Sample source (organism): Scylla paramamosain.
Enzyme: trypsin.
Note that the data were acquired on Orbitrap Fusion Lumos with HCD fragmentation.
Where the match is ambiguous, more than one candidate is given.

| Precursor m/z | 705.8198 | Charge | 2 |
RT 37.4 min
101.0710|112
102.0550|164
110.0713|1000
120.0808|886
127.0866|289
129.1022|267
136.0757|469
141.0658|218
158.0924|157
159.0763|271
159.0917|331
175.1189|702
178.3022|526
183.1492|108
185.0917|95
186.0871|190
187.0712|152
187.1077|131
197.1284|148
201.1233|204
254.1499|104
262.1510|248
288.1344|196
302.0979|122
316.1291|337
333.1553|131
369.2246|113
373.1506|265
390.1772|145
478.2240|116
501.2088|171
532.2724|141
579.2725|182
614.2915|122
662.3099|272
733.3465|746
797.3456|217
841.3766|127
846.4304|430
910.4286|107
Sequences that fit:
1. [Gln->pyro-Glu]-QGFGQLAM[Oxidation]TSESR, probability 99%
PTMs: cyclisation to pyroglutamate on the N-terminus and oxidation on M8
Chemical formula: C58H91N17O22S
Monoisotopic mass: 1409.6245 Da
Precursor mass error: +0.4 ppm
Neutral mass: 1409.625 Da
Order not fixed by the main ion series: Q1-F3, A7-M8, S10-E11
Labelled peaks: imm(F) 120.0808; y7-CH4SO 733.3465; y1 175.1189; y8-CH4SO 846.4304; b3 316.1291; y6-CH4SO 662.3099; b4 373.1506; y2 262.1510; a2 141.0658; y7 797.3456; a3 288.1344; y5 579.2725; b5 501.2088; imm(E) 102.0550; y1-NH3 158.0924; GFGQ internal 390.1772; FGQ internal 333.1553; b6 614.2915; y4 478.2240; imm(Q) 101.0710; y8 910.4286